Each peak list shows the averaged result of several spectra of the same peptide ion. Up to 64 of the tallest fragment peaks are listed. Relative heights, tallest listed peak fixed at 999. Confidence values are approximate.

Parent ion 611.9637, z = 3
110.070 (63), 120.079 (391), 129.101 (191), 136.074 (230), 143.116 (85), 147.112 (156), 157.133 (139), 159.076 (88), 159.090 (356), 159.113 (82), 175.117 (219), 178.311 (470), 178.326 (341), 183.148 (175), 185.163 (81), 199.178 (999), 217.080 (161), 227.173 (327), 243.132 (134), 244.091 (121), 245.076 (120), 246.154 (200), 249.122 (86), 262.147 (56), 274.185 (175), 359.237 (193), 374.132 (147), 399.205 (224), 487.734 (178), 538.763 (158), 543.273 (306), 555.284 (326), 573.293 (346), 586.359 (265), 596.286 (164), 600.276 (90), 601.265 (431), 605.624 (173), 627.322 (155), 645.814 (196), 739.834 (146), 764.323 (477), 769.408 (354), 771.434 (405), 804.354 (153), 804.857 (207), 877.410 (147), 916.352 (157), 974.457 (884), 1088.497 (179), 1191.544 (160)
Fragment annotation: 175.117 is y1, 262.147 is y2, 399.205 is y3, 601.265 is y5, 764.323 is y6, 877.410 is y7, 974.457 is y8, 487.734 is y8++, 1088.497 is y9, 739.834 is y12++, 804.354 is y13++, 227.173 is b2, 600.276 is y10-NH3++, 199.178 is a2, 243.132 is int. IE, 244.091 is int. N[Deamidated]Q, 110.070 is immonium H, 120.079 is immonium F, 136.074 is immonium Y, 804.857 is y13++ isotope
Peptide matches:
1) IIEFN[Deamidated]QNPLYSDHSR (85%)
2) IIEFNQN[Deamidated]PLYSDHSR (15%)
Share of listed intensity explained: 47%
Cleavages seen: 10 of 14
From protein: Soluble pyridine nucleotide transhydrogenase (sthA, P27306)
Species: Escherichia coli
Residues the ladder does not order: F4-Q6, S11-D12

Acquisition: The sample derives from Escherichia coli. Precursor fragmentation: HCD.